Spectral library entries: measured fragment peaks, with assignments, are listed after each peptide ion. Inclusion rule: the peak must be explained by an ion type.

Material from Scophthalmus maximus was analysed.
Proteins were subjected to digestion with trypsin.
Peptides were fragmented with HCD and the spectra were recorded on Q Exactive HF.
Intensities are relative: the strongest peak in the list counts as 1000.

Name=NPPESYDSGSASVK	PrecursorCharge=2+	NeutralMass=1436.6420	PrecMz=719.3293
#mass/charge  abundance  annotation
129.102  156  y1-H2O+
130.087  51  y1-NH3+
147.113  152  y1+
184.108  404  a2+
199.109  52  PE-CO internal
212.103  189  b2+
216.099  49  GSA internal
227.103  113  PE internal
548.304  54  y6+
604.777  54  y12-H2O++
613.779  311  y12++
635.335  167  y7+
662.306  1000  y13++
710.817  223  precursor-NH3++
750.362  169  y8+
913.432  176  y9+
1000.458  288  y10+
1111.485  50  y11-H2O+
1129.505  174  y11+
1226.553  760  y12+
//
Est. probability: 99%

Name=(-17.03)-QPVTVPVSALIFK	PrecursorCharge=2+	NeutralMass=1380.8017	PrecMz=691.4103
#mass/charge  abundance  annotation
120.081  172  Imm-F
129.102  55  y1-H2O+
147.113  65  y1+
173.128  141  VT-CO internal
183.112  186  VT-H2O internal
201.124  78  VT internal
209.093  45  b2+
280.167  60  a3+
284.163  39  PVS internal
391.197  625  b4-H2O+
407.267  52  y3+
409.209  181  b4+
437.774  92  y8++
468.280  157  PVSAL internal
490.267  165  b5-H2O+
581.364  141  PVSALI internal
678.419  60  y6+
682.412  71  precursor-H2O++
874.540  1000  y8+
973.608  44  y9+
//
Est. probability: 99%

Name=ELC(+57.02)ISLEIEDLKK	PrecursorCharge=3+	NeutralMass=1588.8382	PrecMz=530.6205
#mass/charge  abundance  annotation
129.102  575  y1-H2O+
133.043  877  Imm-C(cam)
147.113  441  y1+
215.139  1000  a2+
225.123  294  b2-H2O+
243.134  289  b2+
385.154  688  b3-H2O+
474.236  355  LC(+57.02)IS internal
537.804  340  y9++
632.368  438  y5+
674.364  422  y11++
745.443  660  y6+
874.491  647  y7+
1074.611  591  y9+
//
Est. probability: 99%

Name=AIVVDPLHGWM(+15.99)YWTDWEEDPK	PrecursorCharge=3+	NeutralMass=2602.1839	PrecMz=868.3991
#mass/charge  abundance  annotation
110.071  165  Imm-H
129.102  303  y1-H2O+
136.076  277  Imm-Y
147.113  163  y1+
157.133  1000  a2+
159.092  257  Imm-W
185.128  819  b2+
226.156  107  y2-H2O+
244.166  937  y2+
284.196  390  b3+
617.280  94  y5+
803.358  208  y6+
918.388  115  y7+
948.386  141  y14++
1019.430  270  y8+
1021.464  129  y16-CH4SO++
1053.462  304  y16++
1110.976  223  y17++
1160.510  230  y18++
1205.525  208  y9+
1210.038  281  y19++
1368.578  94  y10+
//
Est. probability: 99%